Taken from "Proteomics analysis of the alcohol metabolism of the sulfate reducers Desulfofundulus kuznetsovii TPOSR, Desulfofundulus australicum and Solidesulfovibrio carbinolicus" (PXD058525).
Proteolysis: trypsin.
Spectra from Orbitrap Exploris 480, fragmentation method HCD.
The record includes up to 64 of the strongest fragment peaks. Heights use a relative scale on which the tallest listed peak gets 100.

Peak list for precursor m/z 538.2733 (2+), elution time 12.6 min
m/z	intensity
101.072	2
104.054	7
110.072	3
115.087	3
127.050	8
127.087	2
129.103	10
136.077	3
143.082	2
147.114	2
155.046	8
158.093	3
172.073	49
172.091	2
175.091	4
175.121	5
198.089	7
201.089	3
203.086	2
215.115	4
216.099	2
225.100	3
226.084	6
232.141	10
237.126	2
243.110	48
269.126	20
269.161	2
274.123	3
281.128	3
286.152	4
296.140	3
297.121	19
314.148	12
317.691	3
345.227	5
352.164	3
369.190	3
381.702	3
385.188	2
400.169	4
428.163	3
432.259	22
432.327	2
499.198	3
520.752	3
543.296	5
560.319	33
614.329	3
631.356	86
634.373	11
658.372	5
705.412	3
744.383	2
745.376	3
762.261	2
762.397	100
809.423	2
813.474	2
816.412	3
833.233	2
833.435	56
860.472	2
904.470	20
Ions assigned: y(1) +R 175.121, y(2) +G 232.141, y(3) +L 345.227, y(4) +S 432.259, y(5) +Q 560.319, y(6) +A 631.356, y(7) +M 762.397, y(7)++ 381.702, y(8) +A 833.435, y(9) +A 904.470, b(2) +GN 172.073, b(3) +A 243.110, b(4) +A 314.148, y(1)-NH3 158.093, y(5)-NH3 543.296, y(6)-NH3 614.329, y(7)-H2O 744.383, y(7)-NH3 745.376, y(8)-NH3 816.412, b(2)-NH3 155.046, b(3)-H2O 225.100, b(3)-NH3 226.084, b(4)-H2O 296.140, b(4)-NH3 297.121, b(5)-NH3 428.163, b(6)-NH3 499.198, a(3) 215.115, a(4) 286.152, internal AA-CO 115.087, internal AA 143.082, internal AM-CO 175.091, internal QS-H2O 198.089, internal AM 203.086, internal QS 216.099, internal AAM 274.123, imm. Q 101.072, imm. M 104.054
Candidate peptides: {"GNAAMAQSLGR": "99%"}
Chemical formula: C42H74N16O15S
Calculated mass: 1074.5240 Da
Intensity explained: 83%
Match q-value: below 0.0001
From protein: histidine kinase (C3Y92_18755, A0A4P6HPX3)
Location: 381-391
Observed mass: 1074.532 Da